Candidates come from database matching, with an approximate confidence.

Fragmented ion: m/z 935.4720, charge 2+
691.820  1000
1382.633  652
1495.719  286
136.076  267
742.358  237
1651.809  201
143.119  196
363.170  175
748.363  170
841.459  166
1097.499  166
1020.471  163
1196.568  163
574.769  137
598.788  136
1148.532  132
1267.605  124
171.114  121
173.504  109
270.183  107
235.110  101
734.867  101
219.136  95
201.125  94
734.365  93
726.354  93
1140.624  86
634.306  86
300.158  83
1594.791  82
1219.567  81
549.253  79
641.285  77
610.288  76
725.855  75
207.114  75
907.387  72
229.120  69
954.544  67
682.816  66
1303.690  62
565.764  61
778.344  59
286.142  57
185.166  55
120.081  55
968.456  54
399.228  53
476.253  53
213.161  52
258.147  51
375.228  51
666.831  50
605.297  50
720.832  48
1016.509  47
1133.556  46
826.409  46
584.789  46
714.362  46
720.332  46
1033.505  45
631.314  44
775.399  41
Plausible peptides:
1. YAQIEHPEEVADLVGIS | 0.99
Modified residues: none; Elemental formula: C83H128N20O29; Monoisotopic mass: 1868.9156 Da; Error: +7.4 ppm; Intensity explained: 72%; Bonds covered: 13 of 16; Organism: Saccharomyces cerevisiae; Specificity: one end was not made by the enzyme; Residues the ladder does not order: Y1-A2, P7-E8, I16-S17
What each peak is:
ion	m/z
imm(Y)	136.076
internal VA-CO	143.119
internal VA	171.114
internal LV-CO	185.166
y2-H2O	201.125
a2	207.114
internal LV	213.161
y2	219.136
internal EV	229.120
b2	235.110
y3-H2O	258.147
internal LVG	270.183
internal VAD	286.142
internal EVA	300.158
b3	363.170
y4	375.228
internal VADL	399.228
b4	476.253
b9 2+	549.253
b10 2+	598.788
b5	605.297
b11 2+	634.306
internal PEEVAD	641.285
b12-H2O 2+	682.816
b12 2+	691.820
a6	714.362
b6	742.358
b13 2+	748.363
b15 2+	826.409
b8	968.456
b9	1097.499
b10	1196.568
b11	1267.605
b12	1382.633
b13	1495.719
b14	1594.791
b15	1651.809

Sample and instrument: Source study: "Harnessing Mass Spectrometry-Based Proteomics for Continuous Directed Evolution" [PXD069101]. The sample is from Saccharomyces cerevisiae. Recorded for this sample: method: nano C18 LC, Orbitrap Fusion DDA, label-free. Proteolytic enzyme: trypsin. Acquired with HCD fragmentation.